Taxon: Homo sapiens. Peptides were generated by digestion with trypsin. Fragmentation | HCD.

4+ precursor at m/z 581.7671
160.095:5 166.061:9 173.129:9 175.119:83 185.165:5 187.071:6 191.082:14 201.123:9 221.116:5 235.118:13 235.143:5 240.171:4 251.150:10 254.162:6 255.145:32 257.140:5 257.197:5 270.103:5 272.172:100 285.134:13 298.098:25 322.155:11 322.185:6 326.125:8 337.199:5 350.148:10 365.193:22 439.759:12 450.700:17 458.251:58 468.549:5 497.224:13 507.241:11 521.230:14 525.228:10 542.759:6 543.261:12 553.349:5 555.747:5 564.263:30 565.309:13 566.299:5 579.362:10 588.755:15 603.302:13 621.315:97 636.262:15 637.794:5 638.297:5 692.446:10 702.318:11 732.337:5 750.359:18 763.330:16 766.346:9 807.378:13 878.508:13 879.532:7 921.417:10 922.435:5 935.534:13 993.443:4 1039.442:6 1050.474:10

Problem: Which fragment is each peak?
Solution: y1 (175.12), internal GE (187.07), y3-NH3 2+ (221.12), internal PH (235.12), internal IH (251.15), y2-H2O (254.16), y2-NH3 (255.15), internal HC[Carbamidomethyl]-CO (270.10), y2 (272.17), internal HC[Carbamidomethyl] (298.10), internal YW-CO (322.16), a3 (337.20), internal YW (350.15), b3 (365.19), y3 (458.25), b11 3+ (468.55), b4 (525.23), b9-NH3 2+ (555.75), b9 2+ (564.26), y4-H2O (603.30), y4 (621.32), b10 2+ (637.79), b10 2+ 13C (638.30), b11 2+ (702.32), y5 (750.36), y6 (807.38), y7 (921.42), y8 (1050.47)

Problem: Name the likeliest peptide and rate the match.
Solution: [Carbamyl]-AIHC[Carbamidomethyl]PRPHDFENGEYWPR [99%]

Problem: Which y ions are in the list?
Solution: y1, y2, y3, y4, y5, y6, y7 and y8.